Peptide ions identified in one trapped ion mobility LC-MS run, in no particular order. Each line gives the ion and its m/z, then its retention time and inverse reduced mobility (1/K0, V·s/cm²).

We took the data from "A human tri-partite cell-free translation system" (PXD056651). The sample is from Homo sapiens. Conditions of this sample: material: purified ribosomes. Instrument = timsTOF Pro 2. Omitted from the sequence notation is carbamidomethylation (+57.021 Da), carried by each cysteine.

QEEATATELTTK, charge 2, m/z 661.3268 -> 1/K0 0.935, RT 26.2 min
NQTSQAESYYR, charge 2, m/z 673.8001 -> 1/K0 0.950, RT 21.2 min
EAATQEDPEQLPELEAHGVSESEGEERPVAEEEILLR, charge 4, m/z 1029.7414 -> 1/K0 1.099, RT 79.7 min
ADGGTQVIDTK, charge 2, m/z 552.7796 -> 1/K0 0.877, RT 20.9 min
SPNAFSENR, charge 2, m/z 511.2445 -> 1/K0 0.817, RT 17.6 min
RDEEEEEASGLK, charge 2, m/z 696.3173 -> 1/K0 0.946, RT 14.9 min
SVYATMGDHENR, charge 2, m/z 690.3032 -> 1/K0 0.970, RT 20.0 min
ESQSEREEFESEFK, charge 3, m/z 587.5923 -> 1/K0 0.827, RT 39.0 min
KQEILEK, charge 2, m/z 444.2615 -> 1/K0 0.782, RT 11.6 min
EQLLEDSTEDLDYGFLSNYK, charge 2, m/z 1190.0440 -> 1/K0 1.277, RT 96.3 min
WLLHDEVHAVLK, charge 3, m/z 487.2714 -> 1/K0 0.777, RT 63.5 min
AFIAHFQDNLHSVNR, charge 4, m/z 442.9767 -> 1/K0 0.792, RT 50.3 min
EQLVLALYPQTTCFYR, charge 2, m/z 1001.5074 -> 1/K0 1.175, RT 97.6 min
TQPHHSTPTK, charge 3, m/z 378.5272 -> 1/K0 0.700, RT 4.2 min
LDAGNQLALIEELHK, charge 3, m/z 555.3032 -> 1/K0 0.831, RT 77.8 min
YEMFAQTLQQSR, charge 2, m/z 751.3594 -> 1/K0 1.003, RT 60.8 min
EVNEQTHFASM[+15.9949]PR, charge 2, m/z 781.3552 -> 1/K0 1.029, RT 21.4 min
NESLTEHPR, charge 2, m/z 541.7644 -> 1/K0 0.868, RT 11.3 min
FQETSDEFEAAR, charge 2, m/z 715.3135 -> 1/K0 0.969, RT 40.0 min
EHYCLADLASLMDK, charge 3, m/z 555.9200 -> 1/K0 0.775, RT 86.4 min
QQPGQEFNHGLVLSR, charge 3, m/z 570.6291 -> 1/K0 0.880, RT 49.6 min
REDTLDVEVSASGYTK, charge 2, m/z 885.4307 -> 1/K0 1.080, RT 49.1 min
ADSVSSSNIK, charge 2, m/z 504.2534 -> 1/K0 0.836, RT 13.9 min
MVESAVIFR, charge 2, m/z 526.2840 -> 1/K0 0.879, RT 61.5 min
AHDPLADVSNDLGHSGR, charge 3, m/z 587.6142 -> 1/K0 0.888, RT 47.9 min
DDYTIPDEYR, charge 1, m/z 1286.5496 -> 1/K0 1.539, RT 53.0 min
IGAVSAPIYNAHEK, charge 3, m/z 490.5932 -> 1/K0 0.724, RT 40.5 min
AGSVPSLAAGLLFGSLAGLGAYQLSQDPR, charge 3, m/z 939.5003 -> 1/K0 1.133, RT 105.6 min
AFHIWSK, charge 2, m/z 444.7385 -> 1/K0 0.790, RT 41.3 min
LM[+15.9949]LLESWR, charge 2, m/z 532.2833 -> 1/K0 0.869, RT 74.6 min
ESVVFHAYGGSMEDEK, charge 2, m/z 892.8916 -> 1/K0 1.079, RT 47.1 min
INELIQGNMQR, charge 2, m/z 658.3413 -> 1/K0 0.939, RT 44.8 min
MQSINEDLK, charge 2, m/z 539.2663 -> 1/K0 0.885, RT 34.6 min
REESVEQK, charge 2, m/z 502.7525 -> 1/K0 0.811, RT 7.7 min
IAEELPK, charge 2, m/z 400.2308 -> 1/K0 0.740, RT 30.6 min
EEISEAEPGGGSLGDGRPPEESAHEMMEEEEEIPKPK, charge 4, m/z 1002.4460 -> 1/K0 1.107, RT 64.6 min
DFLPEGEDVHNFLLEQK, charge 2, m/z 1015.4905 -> 1/K0 1.193, RT 88.2 min
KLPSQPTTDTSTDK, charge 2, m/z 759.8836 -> 1/K0 0.993, RT 17.9 min
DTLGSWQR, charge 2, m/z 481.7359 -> 1/K0 0.801, RT 39.1 min
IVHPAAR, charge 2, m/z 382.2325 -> 1/K0 0.775, RT 25.2 min
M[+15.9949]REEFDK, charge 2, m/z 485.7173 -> 1/K0 0.796, RT 9.6 min
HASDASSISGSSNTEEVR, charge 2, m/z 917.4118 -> 1/K0 1.084, RT 18.2 min
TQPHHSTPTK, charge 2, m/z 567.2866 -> 1/K0 0.866, RT 4.1 min
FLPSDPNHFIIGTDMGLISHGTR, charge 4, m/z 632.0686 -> 1/K0 0.886, RT 88.1 min
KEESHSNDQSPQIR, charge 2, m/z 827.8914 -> 1/K0 1.007, RT 9.3 min
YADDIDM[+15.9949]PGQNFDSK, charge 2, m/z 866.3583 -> 1/K0 1.044, RT 44.2 min
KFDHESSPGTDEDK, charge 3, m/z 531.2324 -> 1/K0 0.780, RT 9.7 min
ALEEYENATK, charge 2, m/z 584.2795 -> 1/K0 0.876, RT 26.7 min
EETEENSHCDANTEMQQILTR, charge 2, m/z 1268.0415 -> 1/K0 1.273, RT 55.0 min
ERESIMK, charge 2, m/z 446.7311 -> 1/K0 0.763, RT 10.9 min
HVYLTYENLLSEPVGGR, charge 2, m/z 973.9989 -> 1/K0 1.150, RT 78.4 min
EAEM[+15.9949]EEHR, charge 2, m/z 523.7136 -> 1/K0 0.809, RT 3.9 min
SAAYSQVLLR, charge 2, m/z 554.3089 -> 1/K0 0.886, RT 53.8 min
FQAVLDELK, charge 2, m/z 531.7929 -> 1/K0 0.863, RT 67.1 min
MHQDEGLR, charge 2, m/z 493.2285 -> 1/K0 0.818, RT 10.1 min
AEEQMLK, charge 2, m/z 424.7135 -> 1/K0 0.751, RT 18.6 min
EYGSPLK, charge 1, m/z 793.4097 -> 1/K0 1.110, RT 83.5 min
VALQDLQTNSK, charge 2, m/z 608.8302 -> 1/K0 0.910, RT 39.7 min
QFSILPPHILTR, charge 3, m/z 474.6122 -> 1/K0 0.806, RT 82.3 min
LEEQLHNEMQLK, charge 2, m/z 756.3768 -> 1/K0 1.044, RT 41.3 min
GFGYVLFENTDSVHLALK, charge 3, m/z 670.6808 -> 1/K0 0.901, RT 93.7 min
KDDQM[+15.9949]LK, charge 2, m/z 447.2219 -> 1/K0 0.765, RT 6.1 min
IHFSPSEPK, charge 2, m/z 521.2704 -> 1/K0 0.925, RT 27.1 min
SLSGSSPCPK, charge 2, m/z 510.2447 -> 1/K0 0.815, RT 14.6 min
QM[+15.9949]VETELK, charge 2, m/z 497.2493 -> 1/K0 0.836, RT 21.4 min
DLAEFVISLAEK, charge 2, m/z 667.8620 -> 1/K0 0.940, RT 105.2 min